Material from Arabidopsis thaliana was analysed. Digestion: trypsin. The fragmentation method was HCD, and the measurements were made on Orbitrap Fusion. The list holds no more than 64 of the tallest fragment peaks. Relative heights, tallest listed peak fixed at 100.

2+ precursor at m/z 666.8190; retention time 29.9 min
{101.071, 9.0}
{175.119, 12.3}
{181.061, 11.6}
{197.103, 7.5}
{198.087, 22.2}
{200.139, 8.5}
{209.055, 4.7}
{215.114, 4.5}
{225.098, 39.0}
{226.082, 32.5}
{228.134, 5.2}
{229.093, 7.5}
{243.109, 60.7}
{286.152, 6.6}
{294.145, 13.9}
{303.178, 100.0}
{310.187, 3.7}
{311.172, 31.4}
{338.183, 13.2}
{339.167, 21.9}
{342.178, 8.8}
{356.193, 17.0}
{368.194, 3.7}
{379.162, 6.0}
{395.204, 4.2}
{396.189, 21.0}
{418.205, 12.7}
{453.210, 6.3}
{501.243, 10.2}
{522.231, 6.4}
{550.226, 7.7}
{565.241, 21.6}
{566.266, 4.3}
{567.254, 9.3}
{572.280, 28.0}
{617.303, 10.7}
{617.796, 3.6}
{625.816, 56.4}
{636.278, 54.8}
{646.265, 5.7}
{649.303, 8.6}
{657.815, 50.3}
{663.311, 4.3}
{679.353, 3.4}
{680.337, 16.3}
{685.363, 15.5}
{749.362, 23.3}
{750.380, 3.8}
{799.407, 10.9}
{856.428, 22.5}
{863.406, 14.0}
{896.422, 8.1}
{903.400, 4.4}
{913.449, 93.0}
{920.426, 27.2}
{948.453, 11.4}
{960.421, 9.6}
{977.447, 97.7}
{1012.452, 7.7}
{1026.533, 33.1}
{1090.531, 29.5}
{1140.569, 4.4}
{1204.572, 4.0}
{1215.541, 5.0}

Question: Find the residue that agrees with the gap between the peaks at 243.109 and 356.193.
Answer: Spacing 113.084 -> leucine or isoleucine (L/I), residue mass 113.084.

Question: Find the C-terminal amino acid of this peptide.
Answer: Arginine (R)

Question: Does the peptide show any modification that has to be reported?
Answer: Yes, the peptide has oxidation on M9.

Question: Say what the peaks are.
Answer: a1 101.071, y1 175.119, NI-28 internal 200.139, a2 215.114, b2-18 225.098, b2-17 226.082, NI internal 228.134, GGN internal 229.093, b2 243.109, y2-17 286.152, y2 303.178, b3-18 338.183, b3-17 339.167, NIGG internal 342.178, b3 356.193, b4-18 395.204, b4-17 396.189, y3 418.205, b5-17 453.210, y4-64 501.243, y4 565.241, b6-18 566.266, b6-17 567.254, y5-64 572.280, y5 636.278, prec-18^2+ 657.815, b7-18 679.353, b7-17 680.337, y6-64 685.363, y6 749.362, y7-64 799.407, y8-64 856.428, y7 863.406, y8-17 903.400, y9-64 913.449, y8 920.426, y9-17 960.421, y9 977.447, b10-18 1012.452, y10-64 1026.533, y10 1090.531, y11-64 1140.569, y11 1204.572

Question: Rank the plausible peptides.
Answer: QNIGGNLAM(+15.99)DQR, firm, 99%

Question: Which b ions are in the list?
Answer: b2 and b3.

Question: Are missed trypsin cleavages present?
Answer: No, none.